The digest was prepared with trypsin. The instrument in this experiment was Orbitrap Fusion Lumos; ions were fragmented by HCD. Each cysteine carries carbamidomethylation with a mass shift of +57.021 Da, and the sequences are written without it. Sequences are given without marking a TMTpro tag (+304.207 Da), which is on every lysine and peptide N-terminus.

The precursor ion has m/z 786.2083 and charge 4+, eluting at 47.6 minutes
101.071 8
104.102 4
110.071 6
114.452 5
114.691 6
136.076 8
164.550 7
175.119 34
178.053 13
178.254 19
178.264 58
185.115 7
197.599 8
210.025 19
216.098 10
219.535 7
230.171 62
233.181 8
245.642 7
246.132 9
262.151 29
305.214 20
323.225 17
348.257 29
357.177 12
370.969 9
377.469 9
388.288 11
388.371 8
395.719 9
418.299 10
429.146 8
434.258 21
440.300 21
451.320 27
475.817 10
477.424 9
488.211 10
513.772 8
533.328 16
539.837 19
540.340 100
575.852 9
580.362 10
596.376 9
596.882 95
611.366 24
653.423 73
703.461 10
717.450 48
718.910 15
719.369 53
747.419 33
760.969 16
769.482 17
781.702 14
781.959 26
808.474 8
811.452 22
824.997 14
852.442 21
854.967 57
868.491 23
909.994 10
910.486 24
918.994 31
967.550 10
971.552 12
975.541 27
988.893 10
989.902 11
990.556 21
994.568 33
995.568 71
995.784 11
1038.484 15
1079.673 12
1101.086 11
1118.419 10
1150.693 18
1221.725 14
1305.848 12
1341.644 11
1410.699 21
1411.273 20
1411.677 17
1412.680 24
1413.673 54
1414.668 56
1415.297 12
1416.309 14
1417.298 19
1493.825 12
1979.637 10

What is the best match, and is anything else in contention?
{"KAAAELLQSQGSQAGGSQTLKR": "confident"}

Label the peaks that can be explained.
immonium Q at 101.071 | y1 at 175.119 | int QS at 216.098 | intact tag at 305.214 | b3++ at 440.300 | b4++ at 475.817 | b5++ at 540.340 | y8++ at 575.852 | b6++ at 596.882 | y9++ at 611.366 | b7++ at 653.423 | b8++ at 717.450 | y11++ at 718.910 | y12++ at 747.419 | b9++ at 760.969 | prec-H2O++++ at 781.702 | prec-NH3++++ at 781.959 | y13++ at 811.452 | b10++ at 824.997 | y14++ at 854.967 | y15-H2O++ at 909.994 | y15-NH3++ at 910.486 | y15++ at 918.994 | y16++ at 975.541 | b21+++ at 989.902 | b5 at 1079.673 | y8 at 1150.693 | y9 at 1221.725 | b7 at 1305.848 | y12 at 1493.825

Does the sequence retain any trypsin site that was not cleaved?
2 missed: after K1 and K21.

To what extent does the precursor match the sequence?
The m/z should be 786.2095 in theory, so the error is -1.5 ppm.